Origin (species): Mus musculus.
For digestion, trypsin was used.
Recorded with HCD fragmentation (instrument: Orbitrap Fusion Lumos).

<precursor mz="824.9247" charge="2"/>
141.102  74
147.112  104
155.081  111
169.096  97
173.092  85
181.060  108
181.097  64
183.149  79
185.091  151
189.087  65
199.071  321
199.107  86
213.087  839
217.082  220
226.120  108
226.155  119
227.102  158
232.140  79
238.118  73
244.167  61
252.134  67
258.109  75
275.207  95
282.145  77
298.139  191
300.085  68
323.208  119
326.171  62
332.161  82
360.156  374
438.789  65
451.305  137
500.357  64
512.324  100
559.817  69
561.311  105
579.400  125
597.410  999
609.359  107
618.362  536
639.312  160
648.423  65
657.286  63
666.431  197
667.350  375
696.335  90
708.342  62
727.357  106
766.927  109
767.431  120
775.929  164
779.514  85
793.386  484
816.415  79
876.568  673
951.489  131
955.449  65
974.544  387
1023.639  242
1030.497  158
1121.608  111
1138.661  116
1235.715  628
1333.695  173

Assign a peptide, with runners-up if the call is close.
1. ESVPDFPLS(+79.97)PPKKK	near certain

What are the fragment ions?
- y(1), 147.112
- internal-PD-CO, 185.091
- a(2), 189.087
- b(2)-H2O, 199.071
- internal-PD, 213.087
- b(2), 217.082
- internal-PK, 226.155
- y(2), 275.207
- b(3)-H2O, 298.139
- internal-PPK, 323.208
- internal-PDF, 360.156
- y(8)-H3PO4^2, 438.789
- internal-PPKK, 451.305
- y(4), 500.357
- y(9)-H3PO4^2, 512.324
- y(9)^2, 561.311
- y(5), 597.410
- y(11)-H3PO4^2, 618.362
- b(6)-H2O, 657.286
- y(6)-H3PO4, 666.431
- y(11)^2, 667.350
- p-H3PO4^2, 775.929
- y(7)-H3PO4, 779.514
- p-NH3^2, 816.415
- y(8)-H3PO4, 876.568
- y(8), 974.544
- y(9)-H3PO4, 1023.639
- y(9), 1121.608
- y(10)-H3PO4, 1138.661
- y(11)-H3PO4, 1235.715
- y(11), 1333.695